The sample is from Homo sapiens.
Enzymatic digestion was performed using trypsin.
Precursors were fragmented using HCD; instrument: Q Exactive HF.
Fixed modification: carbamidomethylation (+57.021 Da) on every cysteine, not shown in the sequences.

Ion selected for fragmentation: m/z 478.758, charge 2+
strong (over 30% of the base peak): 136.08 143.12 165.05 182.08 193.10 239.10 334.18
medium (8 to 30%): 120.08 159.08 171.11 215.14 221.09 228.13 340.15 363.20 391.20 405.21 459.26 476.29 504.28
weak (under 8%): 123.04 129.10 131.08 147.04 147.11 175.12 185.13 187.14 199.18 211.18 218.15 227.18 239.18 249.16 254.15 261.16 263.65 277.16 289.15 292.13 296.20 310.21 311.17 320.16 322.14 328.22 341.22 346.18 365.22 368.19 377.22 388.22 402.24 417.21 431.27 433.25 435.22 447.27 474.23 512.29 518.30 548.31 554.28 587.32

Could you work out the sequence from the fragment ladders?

The precursor is at m/z 478.758, its charge is 2+, and its neutral mass is 955.501 Da.

y series read C-terminus first; origin at water plus a proton (19.018):
y1 182.08: +163.06 = Y
y2 239.10: +57.02 = G
y3 340.15: +101.05 = T
Final y -> MH+: 616.36 = an unassigned stretch

For the b series, read from the N-terminus and start from a proton (1.007):
b2 171.11: +170.10 = a gap that could be A + V, or G + L/I
b3 228.13: +57.02 = G
b4 391.20: +163.07 = Y
b5 504.28: +113.08 = L/I

b 504.28 plus y 340.15 differs from the neutral mass plus two protons by 113.09 = L/I

These singly charged ions give only part of the sequence: [170.10]GYLLTGY. L is written for L/I.

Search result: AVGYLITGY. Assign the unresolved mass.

AV weighs 170.106, for the gap of 170.10.
Total: 955.501 Da calculated, 955.501 Da from the precursor.

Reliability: very high
Labelled peaks: 182.08 is y1; 136.08 is immonium Y; 239.10 is y2; 143.12 is a2; 334.18 is int GYL; 159.08 is int TG; 171.11 is b2; 340.15 is y3; 221.09 is y2-18; 363.20 is a4; 228.13 is b3; 215.14 is int IT; 504.28 is b5; 391.20 is b4; 476.29 is a5; 187.14 is int IT-28; 320.16 is int VGY; 131.08 is int TG-28; 199.18 is int LI-28; 227.18 is int LI; 277.16 is int YL; 322.14 is y3-18; 435.22 is y4-18; 328.22 is int LIT; 433.25 is int VGYL; 249.16 is int YL-28; 548.31 is y5-18; 310.21 is int LIT-18